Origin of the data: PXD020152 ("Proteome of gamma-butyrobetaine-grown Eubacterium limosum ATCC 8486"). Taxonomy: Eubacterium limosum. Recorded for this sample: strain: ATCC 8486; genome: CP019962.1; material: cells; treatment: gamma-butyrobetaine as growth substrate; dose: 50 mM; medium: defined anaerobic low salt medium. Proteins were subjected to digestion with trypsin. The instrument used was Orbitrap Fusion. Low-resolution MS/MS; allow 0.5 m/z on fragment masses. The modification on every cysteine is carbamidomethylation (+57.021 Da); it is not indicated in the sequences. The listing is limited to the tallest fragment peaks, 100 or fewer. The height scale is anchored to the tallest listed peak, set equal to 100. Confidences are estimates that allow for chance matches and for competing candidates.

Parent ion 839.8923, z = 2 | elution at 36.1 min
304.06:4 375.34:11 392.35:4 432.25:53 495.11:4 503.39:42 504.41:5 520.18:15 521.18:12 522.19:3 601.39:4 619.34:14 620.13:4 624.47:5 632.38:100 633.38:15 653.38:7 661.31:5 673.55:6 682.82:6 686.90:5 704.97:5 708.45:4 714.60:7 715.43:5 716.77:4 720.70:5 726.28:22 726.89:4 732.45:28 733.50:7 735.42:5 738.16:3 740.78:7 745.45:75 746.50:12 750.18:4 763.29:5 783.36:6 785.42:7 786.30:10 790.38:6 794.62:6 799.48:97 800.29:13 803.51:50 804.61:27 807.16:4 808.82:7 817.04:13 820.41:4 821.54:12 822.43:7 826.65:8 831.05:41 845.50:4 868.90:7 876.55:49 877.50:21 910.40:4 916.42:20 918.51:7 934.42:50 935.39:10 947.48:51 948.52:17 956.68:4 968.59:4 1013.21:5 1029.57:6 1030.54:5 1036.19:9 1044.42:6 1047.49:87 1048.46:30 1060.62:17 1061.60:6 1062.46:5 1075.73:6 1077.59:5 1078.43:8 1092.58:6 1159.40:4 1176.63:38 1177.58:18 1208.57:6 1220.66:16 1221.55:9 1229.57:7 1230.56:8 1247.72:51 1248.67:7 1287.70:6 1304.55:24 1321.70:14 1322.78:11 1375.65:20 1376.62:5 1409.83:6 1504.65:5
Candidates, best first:
1. DLETCLAMIEAGAER, 0.99
Molecular formula: C68H115N19O26S2 | Theoretical neutral mass: 1677.7702 Da | Precursor error: -0.1 ppm | Explained intensity: 70% | Bond coverage: 12 of 14 | Residues whose order the peaks leave open: D1-E3
Peaks accounted for: 375.34 (y3); 432.25 (y4); 503.39 (y5); 504.41 (y5 isotope); 601.39 (b5-H2O); 619.34 (b5); 632.38 (y6); 633.38 (y6 isotope); 732.45 (b6); 733.50 (b6 isotope); 745.45 (y7); 746.50 (y7 isotope); 785.42 (b7-H2O); 803.51 (b7); 804.61 (b7 isotope); 831.05 (precursor-H2O 2+); 876.55 (y8); 877.50 (y8 isotope); 916.42 (b8-H2O); 934.42 (b8); 935.39 (b8 isotope); 947.48 (y9); 948.52 (y9 isotope); 1029.57 (b9-H2O); 1030.54 (b9-H2O isotope); 1047.49 (b9); 1048.46 (b9 isotope); 1060.62 (y10); 1061.60 (y10 isotope); 1176.63 (b10); 1177.58 (b10 isotope); 1220.66 (y11); 1221.55 (y11 isotope); 1229.57 (b11-H2O); 1247.72 (b11); 1248.67 (b11 isotope); 1304.55 (b12); 1321.70 (y12); 1322.78 (y12 isotope); 1375.65 (b13); 1376.62 (b13 isotope); 1504.65 (b14)